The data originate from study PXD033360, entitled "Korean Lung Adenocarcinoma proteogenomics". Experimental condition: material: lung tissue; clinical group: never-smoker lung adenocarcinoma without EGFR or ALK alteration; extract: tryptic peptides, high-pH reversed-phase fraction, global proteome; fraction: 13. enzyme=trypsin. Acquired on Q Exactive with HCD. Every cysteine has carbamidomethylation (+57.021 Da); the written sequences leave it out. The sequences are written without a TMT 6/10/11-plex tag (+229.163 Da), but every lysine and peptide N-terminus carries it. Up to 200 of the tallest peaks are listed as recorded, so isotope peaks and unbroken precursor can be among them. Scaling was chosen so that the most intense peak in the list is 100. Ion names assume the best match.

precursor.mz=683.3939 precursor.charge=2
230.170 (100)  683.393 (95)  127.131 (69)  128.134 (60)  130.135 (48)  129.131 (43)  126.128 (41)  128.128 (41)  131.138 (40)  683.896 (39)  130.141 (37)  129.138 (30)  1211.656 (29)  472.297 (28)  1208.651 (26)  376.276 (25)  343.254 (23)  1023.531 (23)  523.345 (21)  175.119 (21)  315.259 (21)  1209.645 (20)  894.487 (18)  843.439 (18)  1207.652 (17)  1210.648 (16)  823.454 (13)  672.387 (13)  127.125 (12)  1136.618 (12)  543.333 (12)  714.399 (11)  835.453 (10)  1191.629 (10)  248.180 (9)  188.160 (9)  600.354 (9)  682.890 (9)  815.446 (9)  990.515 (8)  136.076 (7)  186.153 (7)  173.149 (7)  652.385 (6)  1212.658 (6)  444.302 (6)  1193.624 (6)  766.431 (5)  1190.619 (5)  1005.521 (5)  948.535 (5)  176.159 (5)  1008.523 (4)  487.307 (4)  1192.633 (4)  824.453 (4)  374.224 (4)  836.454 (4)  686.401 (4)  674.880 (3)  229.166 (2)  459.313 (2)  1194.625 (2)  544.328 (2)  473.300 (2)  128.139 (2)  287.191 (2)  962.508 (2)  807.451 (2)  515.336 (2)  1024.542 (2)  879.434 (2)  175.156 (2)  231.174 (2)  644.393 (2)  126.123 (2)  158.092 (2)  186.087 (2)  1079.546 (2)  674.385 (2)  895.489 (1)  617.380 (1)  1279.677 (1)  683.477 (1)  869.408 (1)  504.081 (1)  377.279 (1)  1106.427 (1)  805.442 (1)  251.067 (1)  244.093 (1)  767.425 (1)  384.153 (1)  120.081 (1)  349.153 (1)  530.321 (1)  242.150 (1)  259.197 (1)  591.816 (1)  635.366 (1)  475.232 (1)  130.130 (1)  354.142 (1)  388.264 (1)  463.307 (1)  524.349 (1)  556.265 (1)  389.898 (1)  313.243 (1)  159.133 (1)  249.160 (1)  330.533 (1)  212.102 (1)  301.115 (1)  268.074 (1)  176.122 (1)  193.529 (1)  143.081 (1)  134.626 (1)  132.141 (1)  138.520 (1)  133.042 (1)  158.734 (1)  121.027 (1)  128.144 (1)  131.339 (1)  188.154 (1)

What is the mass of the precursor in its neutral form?
The expression (m/z − 1.00728) × 2 evaluates to 1364.773 Da.

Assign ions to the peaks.
376.28	y1 +K
523.35	y2 +F
652.39	y3 +E
766.43	y4 +N
823.45	y5 +G
894.49	y6 +A
1023.53	y7 +E
343.25	b1 +I
472.30	b2 +E
543.33	b3 +A
600.35	b4 +G
714.40	b5 +N
843.44	b6 +E
990.52	b7 +F
635.37	y3-NH3
805.44	y5-H2O
1005.52	y7-H2O
315.26	a1
444.30	a2
515.34	a3
686.40	a5
815.45	a6
674.39	p-H2O++
674.88	p-NH3++
683.39	p++
244.09	int(NE)
301.12	int(GNE)
120.08	imm. F
230.17	tag ion
126.12	tag reporter
126.13	tag reporter
127.13	tag reporter
127.13	tag reporter
128.13	tag reporter
128.13	tag reporter
128.14	tag reporter
129.13	tag reporter
129.14	tag reporter
130.13	tag reporter
130.14	tag reporter
130.14	tag reporter
131.14	tag reporter
132.14	tag reporter iso1
231.17	tag ion iso1
377.28	y1 iso1
473.30	b2 iso1
524.35	y2 iso1
683.90	p++ iso1
824.45	y5 iso1
895.49	y6 iso1
1024.54	y7 iso1

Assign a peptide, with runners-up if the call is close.
IEAGNEFK
Assignment confidence: very high

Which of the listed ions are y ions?
y1, y2, y3, y4, y5, y6 and y7.